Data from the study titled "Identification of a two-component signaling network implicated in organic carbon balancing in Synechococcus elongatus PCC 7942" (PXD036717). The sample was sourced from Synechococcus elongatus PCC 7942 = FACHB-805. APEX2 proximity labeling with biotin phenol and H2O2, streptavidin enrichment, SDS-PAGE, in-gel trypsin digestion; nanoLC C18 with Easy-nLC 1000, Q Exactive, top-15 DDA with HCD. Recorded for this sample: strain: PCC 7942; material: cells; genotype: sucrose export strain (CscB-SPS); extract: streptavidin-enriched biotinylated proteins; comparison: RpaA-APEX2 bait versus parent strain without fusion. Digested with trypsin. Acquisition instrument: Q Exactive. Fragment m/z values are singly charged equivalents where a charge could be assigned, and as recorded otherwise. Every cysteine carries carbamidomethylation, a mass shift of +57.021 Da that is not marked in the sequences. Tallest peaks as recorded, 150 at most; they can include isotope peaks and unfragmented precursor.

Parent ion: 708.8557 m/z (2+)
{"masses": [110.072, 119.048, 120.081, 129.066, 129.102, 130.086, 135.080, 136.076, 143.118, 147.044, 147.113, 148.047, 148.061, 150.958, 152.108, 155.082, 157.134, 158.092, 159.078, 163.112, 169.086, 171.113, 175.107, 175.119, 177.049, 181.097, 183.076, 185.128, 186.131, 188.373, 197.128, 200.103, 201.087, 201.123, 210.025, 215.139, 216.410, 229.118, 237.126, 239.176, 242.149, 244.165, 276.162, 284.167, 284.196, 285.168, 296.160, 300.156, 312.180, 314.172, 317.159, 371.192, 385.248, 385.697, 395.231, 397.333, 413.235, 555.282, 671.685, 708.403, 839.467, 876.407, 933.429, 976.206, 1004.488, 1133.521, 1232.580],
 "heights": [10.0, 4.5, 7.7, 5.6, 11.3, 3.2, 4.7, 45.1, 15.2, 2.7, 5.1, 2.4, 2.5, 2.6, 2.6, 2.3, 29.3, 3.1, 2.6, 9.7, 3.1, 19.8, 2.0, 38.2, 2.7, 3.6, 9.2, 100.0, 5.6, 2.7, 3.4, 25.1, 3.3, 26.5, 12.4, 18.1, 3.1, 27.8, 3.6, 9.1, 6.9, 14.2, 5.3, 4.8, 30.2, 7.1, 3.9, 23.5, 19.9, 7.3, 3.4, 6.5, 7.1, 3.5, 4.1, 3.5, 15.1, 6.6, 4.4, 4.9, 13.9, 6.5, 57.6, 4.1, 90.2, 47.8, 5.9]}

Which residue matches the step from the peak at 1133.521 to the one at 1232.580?
The gap is 99.059, which matches valine (V), residue mass 99.068.

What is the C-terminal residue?
R, arginine.

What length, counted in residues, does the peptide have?
13 amino acid residues.

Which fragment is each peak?
110.07 (immonium H) | 120.08 (immonium F) | 129.07 (internal AG) | 143.12 (internal AV-CO) | 157.13 (a2) | 158.09 (y1-NH3) | 171.11 (internal AV) | 175.12 (y1) | 183.08 (internal EA-H2O) | 185.13 (b2) | 186.13 (b2 iso1) | 201.09 (internal EA) | 201.12 (internal VE-CO) | 229.12 (internal VE) | 284.20 (b3) | 300.16 (internal AVE) | 312.18 (y2) | 371.19 (internal AVEA) | 395.23 (b4-H2O) | 413.24 (b4) | 555.28 (y4) | 876.41 (y7) | 933.43 (y8) | 1004.49 (y9) | 1133.52 (y10) | 1232.58 (y11)

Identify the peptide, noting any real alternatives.
1) LAVEAGSSFGWHR (secure)

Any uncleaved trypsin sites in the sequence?
There are none.

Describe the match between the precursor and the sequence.
m/z (calc) = 708.8546; error = +1.6 ppm.